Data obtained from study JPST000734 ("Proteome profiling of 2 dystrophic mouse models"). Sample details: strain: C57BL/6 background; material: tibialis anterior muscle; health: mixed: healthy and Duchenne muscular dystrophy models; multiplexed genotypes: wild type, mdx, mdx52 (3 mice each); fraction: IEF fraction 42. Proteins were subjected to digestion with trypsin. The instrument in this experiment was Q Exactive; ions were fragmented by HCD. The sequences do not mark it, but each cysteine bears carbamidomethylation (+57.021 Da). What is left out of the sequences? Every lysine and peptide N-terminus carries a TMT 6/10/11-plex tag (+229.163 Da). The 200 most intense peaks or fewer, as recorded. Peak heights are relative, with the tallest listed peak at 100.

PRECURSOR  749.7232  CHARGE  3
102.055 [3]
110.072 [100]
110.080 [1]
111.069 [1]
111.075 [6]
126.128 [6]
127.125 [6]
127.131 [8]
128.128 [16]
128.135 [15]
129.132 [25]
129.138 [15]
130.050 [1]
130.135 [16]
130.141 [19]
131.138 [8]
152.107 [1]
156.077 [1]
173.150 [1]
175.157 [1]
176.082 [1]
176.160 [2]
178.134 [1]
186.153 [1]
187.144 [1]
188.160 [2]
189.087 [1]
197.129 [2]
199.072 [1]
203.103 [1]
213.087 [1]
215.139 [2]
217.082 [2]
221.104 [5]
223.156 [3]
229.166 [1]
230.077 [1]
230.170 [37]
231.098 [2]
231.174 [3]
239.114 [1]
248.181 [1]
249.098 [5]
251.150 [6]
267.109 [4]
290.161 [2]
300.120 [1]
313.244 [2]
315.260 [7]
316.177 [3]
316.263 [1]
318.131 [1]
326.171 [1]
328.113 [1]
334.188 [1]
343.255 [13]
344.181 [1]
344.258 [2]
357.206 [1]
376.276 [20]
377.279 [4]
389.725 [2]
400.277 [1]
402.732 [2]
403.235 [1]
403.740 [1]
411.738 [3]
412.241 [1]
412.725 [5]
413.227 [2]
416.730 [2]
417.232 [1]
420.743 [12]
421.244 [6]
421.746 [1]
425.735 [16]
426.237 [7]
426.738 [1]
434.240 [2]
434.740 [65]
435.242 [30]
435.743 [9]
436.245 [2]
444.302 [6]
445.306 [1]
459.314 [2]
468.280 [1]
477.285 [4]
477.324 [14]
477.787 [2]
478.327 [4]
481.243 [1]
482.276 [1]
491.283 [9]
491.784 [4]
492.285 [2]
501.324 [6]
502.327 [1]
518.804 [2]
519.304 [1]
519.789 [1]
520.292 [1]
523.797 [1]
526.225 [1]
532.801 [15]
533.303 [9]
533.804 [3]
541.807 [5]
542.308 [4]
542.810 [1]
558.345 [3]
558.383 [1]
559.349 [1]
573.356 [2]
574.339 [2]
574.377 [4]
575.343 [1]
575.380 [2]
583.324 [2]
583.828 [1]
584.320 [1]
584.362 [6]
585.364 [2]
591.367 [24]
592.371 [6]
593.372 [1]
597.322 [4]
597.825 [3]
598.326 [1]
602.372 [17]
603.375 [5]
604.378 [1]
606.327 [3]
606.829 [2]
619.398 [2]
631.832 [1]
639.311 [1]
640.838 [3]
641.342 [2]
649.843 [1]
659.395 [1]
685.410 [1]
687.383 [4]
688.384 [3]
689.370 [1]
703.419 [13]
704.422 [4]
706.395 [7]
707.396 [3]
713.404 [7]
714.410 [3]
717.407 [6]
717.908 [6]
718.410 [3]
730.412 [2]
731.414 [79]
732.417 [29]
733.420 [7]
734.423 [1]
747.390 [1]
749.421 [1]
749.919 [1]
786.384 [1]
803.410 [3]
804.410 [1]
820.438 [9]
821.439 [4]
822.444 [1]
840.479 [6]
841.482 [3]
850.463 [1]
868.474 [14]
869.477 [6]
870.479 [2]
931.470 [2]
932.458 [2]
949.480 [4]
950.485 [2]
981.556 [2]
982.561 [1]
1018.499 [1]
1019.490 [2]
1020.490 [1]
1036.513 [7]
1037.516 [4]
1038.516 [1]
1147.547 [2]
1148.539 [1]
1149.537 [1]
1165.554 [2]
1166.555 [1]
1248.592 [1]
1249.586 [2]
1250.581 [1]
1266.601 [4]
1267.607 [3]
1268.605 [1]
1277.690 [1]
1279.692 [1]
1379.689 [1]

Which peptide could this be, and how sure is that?
ITGTEHLTESENDNTK
Estimated confidence: very strong

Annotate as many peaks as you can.
110.072,Imm-H
731.414,b5
434.740,b6++
230.170,intact tag
435.242,b6++ iso1
732.417,b5 iso1
129.132,tag reporter
591.367,y3
376.276,y1
130.141,tag reporter
602.372,b4
425.735,b6-H2O++
130.135,tag reporter
128.128,tag reporter
532.801,b8-H2O++
129.138,tag reporter
128.135,tag reporter
477.324,y2
868.474,b6
343.255,b1
703.419,a5
820.438,y5
533.303,b8-H2O++ iso1
435.743,b6++ iso2
491.283,b7++
127.131,tag reporter
131.138,tag reporter
1036.513,y7
426.237,b6-H2O++ iso1
733.420,b5 iso2
706.395,y4
713.404,b5-H2O
315.260,a1
127.125,tag reporter
501.324,b3
592.371,y3 iso1
251.150,internal-HL
869.477,b6 iso1
584.362,b4-H2O
840.479,a6
126.128,tag reporter
111.075,Imm-H iso1
444.302,b2
249.098,internal-EH-H2O
541.807,b8++
603.375,b4 iso1
574.377,a4
704.422,a5 iso1
821.439,y5 iso1
267.109,internal-EH
1266.601,y9
491.784,b7++ iso1
1037.516,y7 iso1
949.480,y6
597.322,b9-H2O++
478.327,y2 iso1
542.308,b8++ iso1
377.279,y1 iso1
223.156,internal-HL-CO
606.327,b9++
231.174,intact tag iso1
533.804,b8-H2O++ iso2
841.482,a6 iso1
597.825,b9-H2O++ iso1
640.838,b10-H2O++
1267.607,y9 iso1
803.410,y5-NH3
714.410,b5-H2O iso1
707.396,y4 iso1
102.055,Imm-E
688.384,y4-H2O
1165.554,y8
231.098,internal-TE
217.082,internal-ES
1249.586,y9-NH3
932.458,y6-NH3
1019.490,y7-NH3
574.339,y3-NH3
606.829,b9++ iso1
344.258,b1 iso1
931.470,y6-H2O
197.129,internal-LT-H2O
215.139,internal-LT
641.342,b10-H2O++ iso1
573.356,y3-H2O
585.364,b4-H2O iso1
981.556,b7
870.479,b6 iso2
1147.547,y8-H2O
950.485,y6 iso1
459.314,y2-H2O
492.285,b7++ iso2
575.380,a4 iso1
436.245,b6++ iso3
649.843,b10++
502.327,b3 iso1
300.120,internal-TES-H2O
1166.555,y8 iso1
426.738,b6-H2O++ iso2
604.378,b4 iso2
213.087,internal-TE-H2O
1018.499,y7-H2O
199.072,internal-ES-H2O
445.306,b2 iso1
1250.581,y9-NH3 iso1
542.810,b8++ iso2
318.131,internal-TES
326.171,internal-LTE-H2O
689.370,y4-NH3
1038.516,y7 iso2
593.372,y3 iso2
187.144,internal-LT-CO
982.561,b7 iso1
822.444,y5 iso2
804.410,y5-NH3 iso1
1248.592,y9-H2O
203.103,internal-TE-CO
189.087,internal-ES-CO
316.263,a1 iso1
734.423,b5 iso3
598.326,b9-H2O++ iso2
850.463,b6-H2O
1268.605,y9 iso2
482.276,b7-H2O++
1020.490,y7-NH3 iso1
239.114,internal-EH-CO
344.181,internal-LTE
230.077,internal-ND
575.343,y3-NH3 iso1
1379.689,y10
481.243,internal-TEHL